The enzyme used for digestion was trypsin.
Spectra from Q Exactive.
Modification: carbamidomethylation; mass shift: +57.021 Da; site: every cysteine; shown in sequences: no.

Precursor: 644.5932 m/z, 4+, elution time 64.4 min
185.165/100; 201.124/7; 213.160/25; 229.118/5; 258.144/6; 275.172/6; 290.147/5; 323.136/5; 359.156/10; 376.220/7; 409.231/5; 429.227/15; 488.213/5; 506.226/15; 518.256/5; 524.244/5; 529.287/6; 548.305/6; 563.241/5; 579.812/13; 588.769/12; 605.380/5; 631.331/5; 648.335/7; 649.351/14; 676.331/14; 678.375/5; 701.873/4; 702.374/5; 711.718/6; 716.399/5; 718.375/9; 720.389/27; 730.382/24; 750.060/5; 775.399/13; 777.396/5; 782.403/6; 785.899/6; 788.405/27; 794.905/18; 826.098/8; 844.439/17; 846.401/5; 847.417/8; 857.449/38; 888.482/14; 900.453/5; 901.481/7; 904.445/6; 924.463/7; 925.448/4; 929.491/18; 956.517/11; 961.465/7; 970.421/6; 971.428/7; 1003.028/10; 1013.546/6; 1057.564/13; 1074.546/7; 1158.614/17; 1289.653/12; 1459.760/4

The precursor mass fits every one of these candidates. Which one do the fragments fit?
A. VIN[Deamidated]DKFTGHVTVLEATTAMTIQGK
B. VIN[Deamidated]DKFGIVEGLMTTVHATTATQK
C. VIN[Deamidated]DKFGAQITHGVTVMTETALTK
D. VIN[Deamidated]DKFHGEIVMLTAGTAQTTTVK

Which one? B, VIN[Deamidated]DKFGIVEGLMTTVHATTATQK. Matched b and y ions: 8 for A, 28 for B, 9 for C and 11 for D.

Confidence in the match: 95%
Explained peaks: 185.165 a2 | 857.449 y8 | 788.405 y22(3+) | 720.389 y7 | 213.160 b2 | 730.382 y14(2+) | 929.491 y18(2+) | 794.905 y15(2+) | 844.439 y16(2+) | 1158.614 y11 | 506.226 int N[Deamidated]DKF | 429.227 y8(2+) | 649.351 y6 | 888.482 b8 | 579.812 y11(2+) | 775.399 b7 | 1057.564 y10 | 1289.653 y12 | 956.517 y9 | 1003.028 y19(2+) | 359.156 int N[Deamidated]DK | 718.375 b6 | 826.098 y23(3+) | 376.220 y3 | 201.124 int TV | 711.718 y20(3+) | 258.144 y2-NH3 | 275.172 y2 | 785.899 y15-H2O(2+) | 548.305 y5 | 529.287 y10(2+) | 750.060 y21(3+) | 229.118 int IN[Deamidated] | 702.374 y7-H2O | 1459.760 y14 | 701.873 y13(2+)